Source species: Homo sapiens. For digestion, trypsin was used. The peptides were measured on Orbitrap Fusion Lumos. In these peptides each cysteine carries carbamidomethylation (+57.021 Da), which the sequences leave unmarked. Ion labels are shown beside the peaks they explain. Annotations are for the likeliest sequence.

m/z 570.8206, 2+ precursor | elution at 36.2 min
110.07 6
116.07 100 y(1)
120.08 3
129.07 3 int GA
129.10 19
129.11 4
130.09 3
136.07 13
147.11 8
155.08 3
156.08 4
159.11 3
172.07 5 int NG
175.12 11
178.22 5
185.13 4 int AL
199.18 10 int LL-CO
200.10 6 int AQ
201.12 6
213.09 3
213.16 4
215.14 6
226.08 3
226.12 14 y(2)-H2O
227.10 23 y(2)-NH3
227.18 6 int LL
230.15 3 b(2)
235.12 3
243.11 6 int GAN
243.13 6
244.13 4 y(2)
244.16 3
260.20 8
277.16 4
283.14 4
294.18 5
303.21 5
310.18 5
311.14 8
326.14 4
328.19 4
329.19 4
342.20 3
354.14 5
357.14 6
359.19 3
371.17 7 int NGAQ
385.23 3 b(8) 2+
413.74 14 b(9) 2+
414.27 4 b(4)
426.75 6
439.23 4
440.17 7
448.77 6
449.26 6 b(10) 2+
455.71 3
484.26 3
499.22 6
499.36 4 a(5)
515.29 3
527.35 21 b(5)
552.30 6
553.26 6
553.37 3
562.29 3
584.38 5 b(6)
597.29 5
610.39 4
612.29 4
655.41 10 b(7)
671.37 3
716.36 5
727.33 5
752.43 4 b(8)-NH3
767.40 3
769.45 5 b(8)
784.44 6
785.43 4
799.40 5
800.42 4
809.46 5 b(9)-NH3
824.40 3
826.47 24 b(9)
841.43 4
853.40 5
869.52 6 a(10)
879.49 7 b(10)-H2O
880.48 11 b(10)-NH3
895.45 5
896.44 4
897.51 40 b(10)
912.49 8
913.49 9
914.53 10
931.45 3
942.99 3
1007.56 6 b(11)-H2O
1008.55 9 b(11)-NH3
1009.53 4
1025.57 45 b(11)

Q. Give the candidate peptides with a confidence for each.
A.
  KTALLGANGAQP, probability 99%